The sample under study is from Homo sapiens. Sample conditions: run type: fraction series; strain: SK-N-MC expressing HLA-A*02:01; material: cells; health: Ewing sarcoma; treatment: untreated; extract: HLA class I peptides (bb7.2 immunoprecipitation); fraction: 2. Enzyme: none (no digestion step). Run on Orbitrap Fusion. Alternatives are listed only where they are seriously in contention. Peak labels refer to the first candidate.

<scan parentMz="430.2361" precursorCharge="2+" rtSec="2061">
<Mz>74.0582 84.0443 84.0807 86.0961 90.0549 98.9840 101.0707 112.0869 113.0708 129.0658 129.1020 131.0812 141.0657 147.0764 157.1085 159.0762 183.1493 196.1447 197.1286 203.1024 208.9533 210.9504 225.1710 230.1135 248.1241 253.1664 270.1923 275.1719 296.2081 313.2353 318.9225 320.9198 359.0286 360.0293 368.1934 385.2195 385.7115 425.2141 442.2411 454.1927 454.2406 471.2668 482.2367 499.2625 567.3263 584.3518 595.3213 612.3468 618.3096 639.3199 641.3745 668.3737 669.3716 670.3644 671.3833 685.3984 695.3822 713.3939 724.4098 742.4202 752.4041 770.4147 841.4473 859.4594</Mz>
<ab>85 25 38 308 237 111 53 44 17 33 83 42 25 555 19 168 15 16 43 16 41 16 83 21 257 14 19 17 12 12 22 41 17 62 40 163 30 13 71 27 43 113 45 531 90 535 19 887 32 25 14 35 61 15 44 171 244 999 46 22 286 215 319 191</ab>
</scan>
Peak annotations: y1 +A 90.0549 | y2 +G 147.0764 | y3 +T 248.1241 | b2 +RI 270.1923 | b3 +D 385.2195 | b4 +G 442.2411 | b5 +G 499.2625 | b6 +I 612.3468 | b7 +T 713.3939 | b8 +G 770.4147 | b8^2 385.7115 | y2-H2O 129.0658 | y3-H2O 230.1135 | b2-NH3 253.1664 | b3-NH3 368.1934 | b4-NH3 425.2141 | b5-NH3 482.2367 | b6-NH3 595.3213 | b7-H2O 695.3822 | b8-H2O 752.4041 | a5 471.2668 | a6 584.3518 | a7 685.3984 | a8 742.4202 | parent 859.4594 | TG-CO internal 131.0812 | TG-H2O internal 141.0657 | TG internal 159.0762 | imm L/I 86.0961 | imm R-NH3 112.0869
Likeliest peptide: RIDGGITGA (prob. 0.99)
Modifications: none; Molecular formula: C35H62N12O13; Theoretical neutral mass: 858.4559 Da; Matched intensity: 80%; Bond coverage: 7 of 8; Protein match: Chromodomain-helicase-DNA-binding protein 3 (CHD3, Q12873); Residues: 1105-1113; Observed mass: 858.458 Da; Stretches of unproven order: R1-I2